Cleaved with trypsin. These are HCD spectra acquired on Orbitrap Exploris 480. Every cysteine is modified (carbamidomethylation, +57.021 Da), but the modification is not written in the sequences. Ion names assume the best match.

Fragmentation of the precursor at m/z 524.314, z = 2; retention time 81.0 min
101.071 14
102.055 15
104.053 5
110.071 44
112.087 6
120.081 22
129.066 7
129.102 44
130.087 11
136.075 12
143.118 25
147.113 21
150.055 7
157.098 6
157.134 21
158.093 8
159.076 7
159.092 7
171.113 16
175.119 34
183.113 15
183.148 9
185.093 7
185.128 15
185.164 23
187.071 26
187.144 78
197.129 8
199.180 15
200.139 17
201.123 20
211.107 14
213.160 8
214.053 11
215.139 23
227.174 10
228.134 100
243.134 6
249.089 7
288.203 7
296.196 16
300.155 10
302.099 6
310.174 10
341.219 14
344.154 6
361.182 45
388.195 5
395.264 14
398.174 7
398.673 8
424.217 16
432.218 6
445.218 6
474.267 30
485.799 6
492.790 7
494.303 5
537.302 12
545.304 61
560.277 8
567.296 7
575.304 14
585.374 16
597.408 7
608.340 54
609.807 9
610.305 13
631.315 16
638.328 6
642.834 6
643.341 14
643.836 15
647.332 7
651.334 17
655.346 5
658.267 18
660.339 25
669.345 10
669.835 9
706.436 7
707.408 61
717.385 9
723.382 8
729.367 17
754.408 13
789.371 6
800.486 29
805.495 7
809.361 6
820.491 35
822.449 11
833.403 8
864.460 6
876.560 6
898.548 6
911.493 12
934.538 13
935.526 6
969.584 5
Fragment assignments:
| m/z | ion |
|---|---|
| 228.134 | b2 |
| 707.408 | y6 |
| 608.340 | y5 |
| 129.102 | y1-18 |
| 820.491 | y7 |
| 147.113 | y1 |
| 200.139 | a2 |
| 424.217 | y3 |
| 341.219 | b3 |
| 211.107 | b2-17 |
| 934.538 | y8 |
| 136.075 | immonium Y |
| 537.302 | y4 |
| 130.087 | y1-17 |
| 310.174 | y2 |
Putative peptide: LNIVAINYK, probability 0.99
Modifications: none
Monoisotopic mass: 1046.6124 Da
Bonds covered: 8 of 8
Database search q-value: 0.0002
Measured neutral mass: 1046.613 Da
Likely co-fragmented peptide: KPTVAAADLAAIAGQKPVITR/4 at m/z 523.56, with y1 175.119, y5 585.374, b8 754.408, y8 898.548, y9 969.584